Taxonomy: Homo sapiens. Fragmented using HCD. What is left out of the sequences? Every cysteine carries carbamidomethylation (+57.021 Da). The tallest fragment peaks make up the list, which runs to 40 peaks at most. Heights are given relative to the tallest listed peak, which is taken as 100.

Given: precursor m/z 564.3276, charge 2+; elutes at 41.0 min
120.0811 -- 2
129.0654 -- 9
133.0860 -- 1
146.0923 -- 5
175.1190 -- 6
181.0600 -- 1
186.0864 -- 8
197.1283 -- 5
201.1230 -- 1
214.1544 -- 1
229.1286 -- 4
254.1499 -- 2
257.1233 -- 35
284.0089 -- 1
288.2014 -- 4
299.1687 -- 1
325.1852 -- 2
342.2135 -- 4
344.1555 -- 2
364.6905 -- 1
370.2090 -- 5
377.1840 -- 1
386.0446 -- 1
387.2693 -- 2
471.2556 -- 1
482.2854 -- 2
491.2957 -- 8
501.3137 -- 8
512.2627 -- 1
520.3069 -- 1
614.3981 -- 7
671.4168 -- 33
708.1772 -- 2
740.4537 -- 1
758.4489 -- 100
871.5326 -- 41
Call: AGQISGLNVLR (99%)
Mods: none
Precursor mass error: -4.6 ppm
Share of listed intensity explained: 89%
Bonds covered: 9 of 10
From protein: Stress-70 protein, mitochondrial (HSPA9, P38646)
Residues: 208-218
Protein's organism: Homo sapiens
Measured neutral mass: 1126.641 Da
Assigned peaks:
120.0811 -- 2 "unknown"
129.0654 -- 9 "b2"
133.0860 -- 1 "unknown"
146.0923 -- 5 "unknown"
175.1190 -- 6 "y1"
181.0600 -- 1 "unknown"
186.0864 -- 8 "internal-GQ"
197.1283 -- 5 "unknown"
201.1230 -- 1 "internal-IS"
214.1544 -- 1 "unknown"
229.1286 -- 4 "a3"
254.1499 -- 2 "unknown"
257.1233 -- 35 "b3"
284.0089 -- 1 "unknown"
288.2014 -- 4 "y2"
299.1687 -- 1 "internal-GQI"
325.1852 -- 2 "unknown"
342.2135 -- 4 "a4"
344.1555 -- 2 "unknown"
364.6905 -- 1 "unknown"
370.2090 -- 5 "b4"
377.1840 -- 1 "unknown"
386.0446 -- 1 "unknown"
387.2693 -- 2 "y3"
471.2556 -- 1 "unknown"
482.2854 -- 2 "unknown"
491.2957 -- 8 "y9-H2O²⁺"
501.3137 -- 8 "y4"
512.2627 -- 1 "unknown"
520.3069 -- 1 "unknown"
614.3981 -- 7 "y5"
671.4168 -- 33 "y6"
708.1772 -- 2 "unknown"
740.4537 -- 1 "unknown"
758.4489 -- 100 "y7"
871.5326 -- 41 "y8"